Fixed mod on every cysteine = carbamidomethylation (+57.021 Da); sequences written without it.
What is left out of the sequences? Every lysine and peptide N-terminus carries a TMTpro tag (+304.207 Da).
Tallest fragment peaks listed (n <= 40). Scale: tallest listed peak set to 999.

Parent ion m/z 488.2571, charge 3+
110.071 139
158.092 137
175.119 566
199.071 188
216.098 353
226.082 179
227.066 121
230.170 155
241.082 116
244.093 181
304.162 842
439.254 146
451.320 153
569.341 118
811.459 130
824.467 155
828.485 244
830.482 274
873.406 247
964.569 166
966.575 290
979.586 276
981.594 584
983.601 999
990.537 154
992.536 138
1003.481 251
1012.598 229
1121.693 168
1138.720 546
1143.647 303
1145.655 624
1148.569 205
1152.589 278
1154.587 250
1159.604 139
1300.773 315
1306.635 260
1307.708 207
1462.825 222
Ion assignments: y1+ = 175.119, y2+ = 304.162, y9+ = 873.406, b9+ = 1159.604, y1-NH3+ = 158.092
Leading candidate: REPGAAGTDER, probability 0.90
Formula: C53[13C]7H100N18[15N]2O22
Calculated mass: 1461.7497 Da
Precursor mass error: -0.1 ppm
Matched intensity: 17%
Bonds covered: 3 of 10
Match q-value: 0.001
From protein: Proline-rich protein 5 (Prr5, Q812A5)
Position in protein: 21-31
Species: Mus musculus
Observed mass: 1461.749 Da
Residues whose order the peaks leave open: R1-E2, P3-D9

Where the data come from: Sampled organism(s): Mus musculus. Recorded for this sample: material: chondrocytes; extract: total protein (unenriched); fraction: 08. Proteolytic enzyme: trypsin. The instrument in this experiment was Orbitrap Fusion Lumos.